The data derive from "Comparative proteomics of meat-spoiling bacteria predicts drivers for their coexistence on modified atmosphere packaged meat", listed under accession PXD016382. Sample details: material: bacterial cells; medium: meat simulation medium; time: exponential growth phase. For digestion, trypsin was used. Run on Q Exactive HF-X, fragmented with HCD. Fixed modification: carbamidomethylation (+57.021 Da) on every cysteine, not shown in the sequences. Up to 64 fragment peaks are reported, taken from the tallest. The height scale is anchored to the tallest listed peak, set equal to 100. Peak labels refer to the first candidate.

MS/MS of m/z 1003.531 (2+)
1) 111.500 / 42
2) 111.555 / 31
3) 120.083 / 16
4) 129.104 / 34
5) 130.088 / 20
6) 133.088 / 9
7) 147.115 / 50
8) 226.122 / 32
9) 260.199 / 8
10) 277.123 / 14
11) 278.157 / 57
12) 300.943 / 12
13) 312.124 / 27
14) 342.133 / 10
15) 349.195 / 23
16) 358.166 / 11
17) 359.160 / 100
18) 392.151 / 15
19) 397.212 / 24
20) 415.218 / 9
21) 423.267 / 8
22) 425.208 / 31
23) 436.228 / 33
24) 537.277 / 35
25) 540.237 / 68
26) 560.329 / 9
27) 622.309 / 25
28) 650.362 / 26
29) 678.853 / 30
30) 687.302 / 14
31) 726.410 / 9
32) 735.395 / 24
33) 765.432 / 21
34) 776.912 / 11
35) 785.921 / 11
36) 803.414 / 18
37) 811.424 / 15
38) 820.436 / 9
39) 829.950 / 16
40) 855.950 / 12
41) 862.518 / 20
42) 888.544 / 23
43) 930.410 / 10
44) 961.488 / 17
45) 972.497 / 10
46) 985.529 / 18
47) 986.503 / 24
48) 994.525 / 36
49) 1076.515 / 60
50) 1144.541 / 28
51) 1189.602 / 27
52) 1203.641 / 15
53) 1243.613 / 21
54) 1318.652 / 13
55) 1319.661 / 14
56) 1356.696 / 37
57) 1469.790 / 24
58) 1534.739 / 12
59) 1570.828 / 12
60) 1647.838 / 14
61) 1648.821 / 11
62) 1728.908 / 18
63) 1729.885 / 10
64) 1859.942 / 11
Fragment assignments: 147.115 is y1, 278.157 is y2, 349.195 is y3, 436.228 is y4, 537.277 is y5, 650.362 is y6, 862.518 is y8, 1203.641 is y11, 765.432 is y14^2, 829.950 is y15^2, 803.414 is b7, 1144.541 is b10, 1243.613 is b11, 622.309 is b11^2, 1356.696 is b12, 678.853 is b12^2, 1469.790 is b13, 735.395 is b13^2, 1570.828 is b14, 785.921 is b14^2, 1728.908 is b16, 1859.942 is b17, 129.104 is y1-18, 130.088 is y1-17, 776.912 is b14-18^2, 820.436 is b15-18^2, 855.950 is b16-18^2, 994.525 is precursor-18^2, 277.123 is int FE, 342.133 is int PED, 120.083 is imm(F)
Possible sequences:
1) AFEEGLRPEDVILTSAMK - 99%
Modified residues: none | Chemical formula: C88H144N22O29S | Theoretical neutral mass: 2005.0190 Da | Bonds covered: 11 of 17 | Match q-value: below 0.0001